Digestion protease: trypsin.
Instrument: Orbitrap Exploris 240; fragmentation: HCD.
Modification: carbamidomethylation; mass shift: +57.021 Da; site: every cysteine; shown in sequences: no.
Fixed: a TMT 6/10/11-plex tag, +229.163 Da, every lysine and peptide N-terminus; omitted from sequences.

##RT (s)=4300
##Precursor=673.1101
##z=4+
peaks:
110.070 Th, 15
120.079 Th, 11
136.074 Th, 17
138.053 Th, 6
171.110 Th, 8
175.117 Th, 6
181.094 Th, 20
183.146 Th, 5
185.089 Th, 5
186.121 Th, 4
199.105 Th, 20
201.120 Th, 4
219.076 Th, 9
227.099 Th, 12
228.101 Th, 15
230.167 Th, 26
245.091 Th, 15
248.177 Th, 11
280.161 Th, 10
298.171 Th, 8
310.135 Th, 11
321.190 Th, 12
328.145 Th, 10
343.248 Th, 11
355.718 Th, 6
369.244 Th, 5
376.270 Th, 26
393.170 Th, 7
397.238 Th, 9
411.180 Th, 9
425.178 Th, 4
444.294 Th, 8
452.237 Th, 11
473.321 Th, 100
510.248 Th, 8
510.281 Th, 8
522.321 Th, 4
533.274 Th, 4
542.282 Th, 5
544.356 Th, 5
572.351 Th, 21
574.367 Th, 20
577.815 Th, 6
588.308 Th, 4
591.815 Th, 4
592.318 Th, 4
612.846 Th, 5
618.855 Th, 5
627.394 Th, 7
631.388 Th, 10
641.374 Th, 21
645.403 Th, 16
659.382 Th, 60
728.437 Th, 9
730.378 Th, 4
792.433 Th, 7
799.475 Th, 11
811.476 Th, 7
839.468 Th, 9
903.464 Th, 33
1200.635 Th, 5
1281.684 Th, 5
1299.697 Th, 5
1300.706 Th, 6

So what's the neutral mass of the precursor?
Subtract 1.00728 from the m/z and multiply the result by 4: 2688.411 Da.

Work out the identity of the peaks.
y1+ at 376.270 | y2+ at 473.321 | y3+ at 574.367 | y4+ at 645.403 | y5+ at 792.433 | b1+ at 343.248 | b2+ at 444.294 | b3+ at 572.351 | b4+ at 659.382 | b6+ at 903.464 | b9+ at 1200.635 | b10+ at 1299.697 | y4-H2O+ at 627.394 | y5-CH4SO+ at 728.437 | y6-CH4SO+ at 799.475 | b4-H2O+ at 641.374 | b6-CH4SO+ at 839.468 | b10-H2O+ at 1281.684 | a3+ at 544.356 | a4+ at 631.388 | internal VA at 171.110 | internal PT-H2O at 181.094 | internal SP at 185.089 | internal PT at 199.105 | internal TV at 201.120 | internal AM[Oxidation] at 219.076 | internal PE at 227.099 | internal PM[Oxidation] at 245.091 | internal PTV-H2O at 280.161 | internal PTV at 298.171 | internal PET-H2O at 310.135 | internal PET at 328.145 | internal PTVV at 397.238 | whole tag at 230.167 | b10+ isotope at 1300.706

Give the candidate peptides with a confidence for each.
LTQSPM[Oxidation]PTVVPETTVAM[Oxidation]ATPK [high, 99%]